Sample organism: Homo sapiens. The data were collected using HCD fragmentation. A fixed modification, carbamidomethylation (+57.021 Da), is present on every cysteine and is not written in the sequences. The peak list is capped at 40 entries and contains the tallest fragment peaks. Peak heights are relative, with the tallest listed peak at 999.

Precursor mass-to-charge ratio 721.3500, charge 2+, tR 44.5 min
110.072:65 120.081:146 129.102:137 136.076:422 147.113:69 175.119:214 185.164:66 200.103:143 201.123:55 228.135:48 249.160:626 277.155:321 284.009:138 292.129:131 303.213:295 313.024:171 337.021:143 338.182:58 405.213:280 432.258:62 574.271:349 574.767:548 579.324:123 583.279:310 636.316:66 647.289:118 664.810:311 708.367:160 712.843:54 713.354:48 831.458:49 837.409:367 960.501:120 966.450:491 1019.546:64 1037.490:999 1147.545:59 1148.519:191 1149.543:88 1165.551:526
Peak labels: 175.12 [y1 +R], 303.21 [y2 +K], 432.26 [y3 +E], 579.32 [y4 +F], 708.37 [y5 +E], 837.41 [y6 +E], 966.45 [y7 +E], 1037.49 [y8 +A], 1165.55 [y9 +Q], 583.28 [y9++], 664.81 [y10++ +Y], 277.16 [b2 +LY], 405.21 [b3 +Q], 1147.55 [y9-H2O], 1148.52 [y9-NH3], 574.27 [y9-H2O++], 574.77 [y9-NH3++], 249.16 [a2], 712.84 [p-NH3++], 200.10 [internal QA], 292.13 [internal YQ], 120.08 [imm F], 136.08 [imm Y]
Suggested sequence: LYQAEEEFEKR
How sure: almost certain, 99%
Modified residues: none
Formula: C64H96N16O22
Calculated mass: 1440.6885 Da
Explained intensity: 83%
Bond coverage: 10 of 10
Source protein: Splicing factor ESS-2 homolog (ESS2, Q96DF8)
Species: Homo sapiens
Precursor neutral mass: 1440.685 Da
Order taken from the database: none